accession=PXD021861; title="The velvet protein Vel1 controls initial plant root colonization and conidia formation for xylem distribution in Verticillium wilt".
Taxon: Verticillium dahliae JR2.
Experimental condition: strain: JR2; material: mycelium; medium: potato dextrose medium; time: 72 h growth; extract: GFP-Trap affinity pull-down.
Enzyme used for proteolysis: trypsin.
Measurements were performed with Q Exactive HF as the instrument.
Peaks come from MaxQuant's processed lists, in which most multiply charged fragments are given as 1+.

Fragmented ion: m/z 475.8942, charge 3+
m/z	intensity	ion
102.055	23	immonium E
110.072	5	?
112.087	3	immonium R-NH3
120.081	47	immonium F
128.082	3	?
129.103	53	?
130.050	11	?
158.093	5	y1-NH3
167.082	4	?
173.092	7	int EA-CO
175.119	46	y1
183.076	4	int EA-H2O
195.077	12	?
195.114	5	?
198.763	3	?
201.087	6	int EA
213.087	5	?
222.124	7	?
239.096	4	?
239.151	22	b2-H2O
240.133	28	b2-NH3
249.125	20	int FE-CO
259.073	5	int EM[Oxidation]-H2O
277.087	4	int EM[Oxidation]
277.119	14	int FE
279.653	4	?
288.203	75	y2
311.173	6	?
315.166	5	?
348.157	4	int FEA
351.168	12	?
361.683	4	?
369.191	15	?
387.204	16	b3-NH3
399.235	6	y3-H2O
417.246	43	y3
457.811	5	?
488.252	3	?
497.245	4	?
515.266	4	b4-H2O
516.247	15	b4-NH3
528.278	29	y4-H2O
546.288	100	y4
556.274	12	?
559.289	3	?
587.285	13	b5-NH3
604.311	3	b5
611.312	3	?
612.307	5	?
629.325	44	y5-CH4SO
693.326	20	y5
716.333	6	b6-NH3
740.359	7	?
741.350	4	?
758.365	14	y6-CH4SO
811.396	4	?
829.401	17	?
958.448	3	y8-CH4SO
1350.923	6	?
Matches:
1. QKFEAEM[Oxidation]EEIR: 99%
PTMs: oxidation on M7
Calculated monoisotopic mass: 1424.6606 Da
Precursor error: +0.1 ppm
Backbone bonds with an ion: 6 of 10
Protein match: Ketol-acid reductoisomerase, mitochondrial (BJF96_g7234, A0A2J8BXJ1)
Residues: 373-383
Protein's organism: Verticillium dahliae
Neutral mass: 1424.661 Da
Order taken from the database: Q1-A5